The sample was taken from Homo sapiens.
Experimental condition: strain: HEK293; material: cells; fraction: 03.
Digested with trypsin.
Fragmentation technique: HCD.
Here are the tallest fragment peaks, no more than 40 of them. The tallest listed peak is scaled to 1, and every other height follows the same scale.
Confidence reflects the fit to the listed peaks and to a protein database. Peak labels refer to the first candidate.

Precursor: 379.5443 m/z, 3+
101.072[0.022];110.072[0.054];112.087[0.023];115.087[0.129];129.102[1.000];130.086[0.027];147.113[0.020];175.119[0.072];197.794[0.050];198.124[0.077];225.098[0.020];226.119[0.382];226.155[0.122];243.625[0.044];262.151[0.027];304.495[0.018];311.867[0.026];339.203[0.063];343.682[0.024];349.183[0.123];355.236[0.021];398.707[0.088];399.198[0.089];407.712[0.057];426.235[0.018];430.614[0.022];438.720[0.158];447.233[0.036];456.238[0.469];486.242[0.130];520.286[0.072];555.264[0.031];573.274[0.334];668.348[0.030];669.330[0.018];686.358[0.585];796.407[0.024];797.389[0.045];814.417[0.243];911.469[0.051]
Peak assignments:
101.072 imm Q
110.072 imm H
112.087 imm R-NH3
175.119 y1+
198.124 int(PQ-CO)
225.098 int(SH)
226.119 int(PQ)
226.155 b2+
243.625 y4++
262.151 y2+
304.495 y8+++
339.203 int(PQL)
343.682 y6++
349.183 y3+
398.707 y7-H2O++
399.198 y7-NH3++
407.712 y7++
426.235 int(PQLS)
447.233 y8-H2O++
456.238 y8++
486.242 y4+
520.286 y9++
555.264 y5-H2O+
573.274 y5+
668.348 y6-H2O+
669.330 y6-NH3+
686.358 y6+
796.407 y7-H2O+
797.389 y7-NH3+
814.417 y7+
911.469 y8+
Best candidate: PKPQLSHSSR (99%)
Formula: C48H81N17O15
Precursor mass error: +1.1 ppm
Share of listed intensity explained: 70%
Protein: E3 ubiquitin-protein ligase RBBP6 (RBBP6, Q7Z6E9)
Residues: 1614-1623
Taxon: Homo sapiens
Neutral mass: 1135.611 Da